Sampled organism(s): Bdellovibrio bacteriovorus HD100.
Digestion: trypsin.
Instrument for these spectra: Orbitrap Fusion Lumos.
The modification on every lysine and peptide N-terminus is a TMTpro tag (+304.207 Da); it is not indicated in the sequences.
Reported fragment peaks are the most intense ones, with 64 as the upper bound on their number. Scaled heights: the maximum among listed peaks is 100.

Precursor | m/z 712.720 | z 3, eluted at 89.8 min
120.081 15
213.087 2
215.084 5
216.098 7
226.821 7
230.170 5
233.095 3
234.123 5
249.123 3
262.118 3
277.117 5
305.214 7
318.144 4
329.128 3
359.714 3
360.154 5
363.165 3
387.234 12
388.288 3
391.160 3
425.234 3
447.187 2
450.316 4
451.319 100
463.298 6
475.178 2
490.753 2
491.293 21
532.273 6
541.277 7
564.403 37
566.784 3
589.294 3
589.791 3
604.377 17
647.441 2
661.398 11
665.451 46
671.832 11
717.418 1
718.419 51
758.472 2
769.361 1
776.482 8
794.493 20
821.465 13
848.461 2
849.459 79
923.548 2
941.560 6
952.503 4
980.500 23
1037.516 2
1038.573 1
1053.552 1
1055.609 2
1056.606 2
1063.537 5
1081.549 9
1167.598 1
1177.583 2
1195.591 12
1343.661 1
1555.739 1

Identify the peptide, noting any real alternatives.
WLGGMMTNFETIK (very strong)

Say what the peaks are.
120.081: imm(F)
215.084: int MT-H2O
216.098: int TN
233.095: int MT
234.123: int NF-CO
249.123: int FE-CO
262.118: int NF
277.117: int FE
305.214: cleaved tag
363.165: int TNF
391.160: int NFE
451.319: y1
463.298: a1
491.293: b1
564.403: y2
604.377: b2
647.441: y3-H2O
661.398: b3
665.451: y3
718.419: b4
776.482: y4-H2O
794.493: y4
821.465: a5
849.459: b5
923.548: y5-H2O
941.560: y5
952.503: a6
980.500: b6
1038.573: y6-NH3
1053.552: a7
1055.609: y6
1056.606: y6 13C
1063.537: b7-H2O
1081.549: b7
1167.598: a8
1177.583: b8-H2O
1195.591: b8

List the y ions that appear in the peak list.
y1, y2, y3, y4, y5 and y6.